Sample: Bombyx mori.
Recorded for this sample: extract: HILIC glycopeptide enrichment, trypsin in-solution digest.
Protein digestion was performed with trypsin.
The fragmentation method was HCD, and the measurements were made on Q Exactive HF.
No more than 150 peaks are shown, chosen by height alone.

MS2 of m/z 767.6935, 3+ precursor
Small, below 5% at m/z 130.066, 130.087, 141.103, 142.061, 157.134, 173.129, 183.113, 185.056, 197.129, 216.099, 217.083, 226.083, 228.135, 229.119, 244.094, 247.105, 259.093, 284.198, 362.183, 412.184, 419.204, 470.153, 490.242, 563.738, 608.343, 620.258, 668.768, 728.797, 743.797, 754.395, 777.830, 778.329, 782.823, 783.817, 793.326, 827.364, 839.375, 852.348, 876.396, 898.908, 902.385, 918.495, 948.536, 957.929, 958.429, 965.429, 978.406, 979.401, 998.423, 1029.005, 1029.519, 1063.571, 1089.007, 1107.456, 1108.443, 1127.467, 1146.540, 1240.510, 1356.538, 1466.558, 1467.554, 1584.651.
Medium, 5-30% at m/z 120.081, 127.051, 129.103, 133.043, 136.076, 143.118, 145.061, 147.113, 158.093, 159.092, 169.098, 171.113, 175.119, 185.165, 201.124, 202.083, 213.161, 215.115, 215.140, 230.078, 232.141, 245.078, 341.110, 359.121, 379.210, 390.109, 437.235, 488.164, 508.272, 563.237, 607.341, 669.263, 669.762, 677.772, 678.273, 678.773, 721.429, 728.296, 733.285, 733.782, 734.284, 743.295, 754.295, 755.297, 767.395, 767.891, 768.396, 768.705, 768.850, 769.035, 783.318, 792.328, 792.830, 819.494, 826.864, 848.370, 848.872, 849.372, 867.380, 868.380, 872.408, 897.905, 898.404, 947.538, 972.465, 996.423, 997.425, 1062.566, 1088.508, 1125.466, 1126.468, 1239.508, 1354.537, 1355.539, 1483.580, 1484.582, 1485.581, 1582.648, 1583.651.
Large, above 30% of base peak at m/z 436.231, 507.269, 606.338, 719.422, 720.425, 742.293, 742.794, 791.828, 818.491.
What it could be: {"[Carbamidomethyl]-DGC[Carbamidomethyl]LNHIEENDEVLVAGFGR": "very weak, 30%", "D[Carbamidomethyl]GC[Carbamidomethyl]LNHIEENDEVLVAGFGR": "very weak, 25%", "another sequence or form": "weak, 45%"}
Neutral mass: 2300.059 Da
Matched peaks, assuming the first: 120.081 is immonium F, 133.043 is immonium C(cam), 143.118 is int VA-28, 145.061 is a1, 158.093 is y1-17, 171.113 is int VA, 175.119 is y1, 185.165 is int VL-28, 201.124 is int EV-28, 202.083 is a2, 213.161 is int VL, 215.115 is y2-17, 216.099 is int EN-28, 217.083 is int DE-28, 226.083 is int EN-18, 228.135 is int LN, 229.119 is int EV, 230.078 is b2, 232.141 is y2, 244.094 is int EN, 245.078 is int DE, 259.093 is int EE, 284.198 is int LVA, 341.110 is int END-18, 359.121 is int END, 362.183 is y3-17, 379.210 is y3, 390.109 is b3, 419.204 is y4-17, 436.231 is y4, 437.235 is y4 M+1, 488.164 is int EEND, 490.242 is y5-17, 507.269 is y5, 508.272 is y5 M+1, 563.237 is b9^2, 563.738 is b9^2 M+1, 606.338 is y6, 607.341 is y6 M+1, 608.343 is y6 M+2, 620.258 is b10^2, 668.768 is b11-18^2, 669.263 is b11-17^2, 669.762 is b11-17^2 M+1, 677.772 is b11^2, 678.273 is b11^2 M+1, 678.773 is b11^2 M+2, 719.422 is y7, 720.425 is y7 M+1, 721.429 is y7 M+2, 733.285 is b12-18^2, 733.782 is b12-17^2, 734.284 is b12-17^2 M+1, 742.293 is b12^2, 742.794 is b12^2 M+1, 743.295 is b12^2 M+2, 743.797 is b12^2 M+3, 754.295 is b6, 755.297 is b6 M+1, 782.823 is b13-18^2, 783.318 is b13-17^2, 783.817 is b13-17^2 M+1, 791.828 is b13^2, 792.328 is b13^2 M+1, 792.830 is b13^2 M+2, 793.326 is b13^2 M+3, 818.491 is y8, 819.494 is y8 M+1, 848.370 is b14^2, 848.872 is b14^2 M+1, 849.372 is b14^2 M+2, 867.380 is b7, 868.380 is b7 M+1, 897.905 is b15^2, 898.404 is b15^2 M+1, 898.908 is b15^2 M+2, 947.538 is y9, 948.536 is y9 M+1, 978.406 is b8-18, 979.401 is b8-17, 996.423 is b8, 997.425 is b8 M+1, 998.423 is b8 M+2, 1062.566 is y10, 1063.571 is y10 M+1, 1107.456 is b9-18, 1108.443 is b9-17, 1125.466 is b9, 1126.468 is b9 M+1, 1127.467 is b9 M+2, 1239.508 is b10, 1240.510 is b10 M+1, 1354.537 is b11, 1355.539 is b11 M+1, 1356.538 is b11 M+2, 1466.558 is b12-17, 1467.554 is b12-17 M+1, 1483.580 is b12, 1484.582 is b12 M+1, 1485.581 is b12 M+2, 1582.648 is b13, 1583.651 is b13 M+1, 1584.651 is b13 M+2